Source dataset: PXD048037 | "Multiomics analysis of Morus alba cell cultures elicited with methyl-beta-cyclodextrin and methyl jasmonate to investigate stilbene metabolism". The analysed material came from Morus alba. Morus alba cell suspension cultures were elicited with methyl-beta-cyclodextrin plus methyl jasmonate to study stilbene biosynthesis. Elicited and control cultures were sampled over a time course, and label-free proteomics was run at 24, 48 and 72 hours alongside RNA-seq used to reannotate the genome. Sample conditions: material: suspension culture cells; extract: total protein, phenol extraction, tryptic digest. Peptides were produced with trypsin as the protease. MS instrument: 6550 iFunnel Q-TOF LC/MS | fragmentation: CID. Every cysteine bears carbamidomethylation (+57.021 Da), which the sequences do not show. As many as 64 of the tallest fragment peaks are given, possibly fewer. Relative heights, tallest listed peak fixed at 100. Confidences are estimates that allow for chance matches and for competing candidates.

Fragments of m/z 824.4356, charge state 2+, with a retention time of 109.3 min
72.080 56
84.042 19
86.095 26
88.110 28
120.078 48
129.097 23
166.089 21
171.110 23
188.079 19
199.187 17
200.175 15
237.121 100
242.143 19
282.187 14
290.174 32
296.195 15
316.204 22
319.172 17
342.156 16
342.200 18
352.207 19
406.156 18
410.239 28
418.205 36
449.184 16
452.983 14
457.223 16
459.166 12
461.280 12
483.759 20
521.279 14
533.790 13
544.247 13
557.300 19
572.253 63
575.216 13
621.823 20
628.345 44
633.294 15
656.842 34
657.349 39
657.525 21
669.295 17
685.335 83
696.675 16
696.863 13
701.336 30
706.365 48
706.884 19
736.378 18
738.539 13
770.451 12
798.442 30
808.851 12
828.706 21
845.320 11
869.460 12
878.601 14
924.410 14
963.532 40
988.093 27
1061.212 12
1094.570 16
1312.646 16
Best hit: IIDDDIPLAQFAVAF, near certain, 99%
Elemental formula: C78H118N16O23
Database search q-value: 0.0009
Protein: mitochondrial processing peptidase (L484_021009, W9QID6)
Location: 331-345
Precursor neutral mass: 1646.857 Da
Peptide ends: one end was not made by the enzyme
Residues the ladder does not order: I1-D3, P7-Q10, F11-A12
Peak assignments: 72.080 is immonium V; 84.042 is immonium Q-NH3; 86.095 is immonium L/I; 120.078 is immonium F; 166.089 is y1; 237.121 is y2; 342.200 is b3; 410.239 is PLAQ internal; 418.205 is AQFA internal; 457.223 is b4; 459.166 is IDDD internal; 572.253 is b5; 628.345 is PLAQFA internal; 685.335 is b6; 736.378 is y7-NH3; 963.532 is y9; 1094.570 is b10; 1312.646 is b12